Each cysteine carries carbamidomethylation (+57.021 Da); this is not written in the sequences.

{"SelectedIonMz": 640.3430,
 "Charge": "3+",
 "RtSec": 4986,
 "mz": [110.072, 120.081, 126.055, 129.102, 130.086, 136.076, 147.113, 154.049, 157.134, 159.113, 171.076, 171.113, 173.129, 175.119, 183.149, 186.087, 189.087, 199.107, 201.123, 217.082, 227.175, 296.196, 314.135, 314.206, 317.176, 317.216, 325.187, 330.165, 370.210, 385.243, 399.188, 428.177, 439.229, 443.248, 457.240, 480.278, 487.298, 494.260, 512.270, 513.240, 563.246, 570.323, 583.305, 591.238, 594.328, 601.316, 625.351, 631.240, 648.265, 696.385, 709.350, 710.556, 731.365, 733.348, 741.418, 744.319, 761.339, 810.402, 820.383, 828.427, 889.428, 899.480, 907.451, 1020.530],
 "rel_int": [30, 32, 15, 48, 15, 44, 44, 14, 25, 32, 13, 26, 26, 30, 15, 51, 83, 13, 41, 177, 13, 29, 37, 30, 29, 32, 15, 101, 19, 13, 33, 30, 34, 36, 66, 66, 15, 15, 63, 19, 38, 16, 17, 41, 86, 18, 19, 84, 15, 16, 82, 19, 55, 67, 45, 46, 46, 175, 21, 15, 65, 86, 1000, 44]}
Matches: {"SELLSLANALPTDNYGIK": "secure, 99%"}
Modified residues: none | Molecular formula: C85H139N21O29 | Error: +1.3 ppm | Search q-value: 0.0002 | Source protein: Antifreeze protein Maxi (102654146, A0A7M7H625) | Residues: 343-360 | Taxon: Apis mellifera
Assigned peaks: 129.102 -> y1-H2O+, 130.086 -> y1-NH3+, 136.076 -> imm Y, 147.113 -> y1+, 159.113 -> y3++, 171.113 -> internal GI, 173.129 -> internal LS-CO, 186.087 -> internal AN, 189.087 -> a2+, 199.107 -> internal PT, 201.123 -> internal LS, 217.082 -> b2+, 227.175 -> internal LL, 296.196 -> internal LLS-H2O, 314.135 -> internal PTD, 314.206 -> internal LLS, 317.216 -> y3+, 330.165 -> b3+, 370.210 -> internal LANA, 385.243 -> internal LSLA, 428.177 -> internal PTDN, 443.248 -> b4+, 480.278 -> y4+, 512.270 -> b5-H2O+, 591.238 -> internal PTDNY, 594.328 -> y5+, 625.351 -> b6-H2O+, 648.265 -> internal PTDNYG, 696.385 -> b7-H2O+, 709.350 -> y6+, 810.402 -> y7+, 889.428 -> y8-H2O+, 899.480 -> b9+, 907.451 -> y8+, 1020.530 -> y9+

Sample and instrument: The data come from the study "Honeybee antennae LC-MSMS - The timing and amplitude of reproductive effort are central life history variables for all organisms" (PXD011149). The sample originates from Apis mellifera. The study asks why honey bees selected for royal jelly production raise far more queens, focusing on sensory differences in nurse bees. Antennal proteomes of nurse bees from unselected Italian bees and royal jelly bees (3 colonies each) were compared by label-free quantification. Digestion of the proteins employed trypsin. Source instrument: Q Exactive.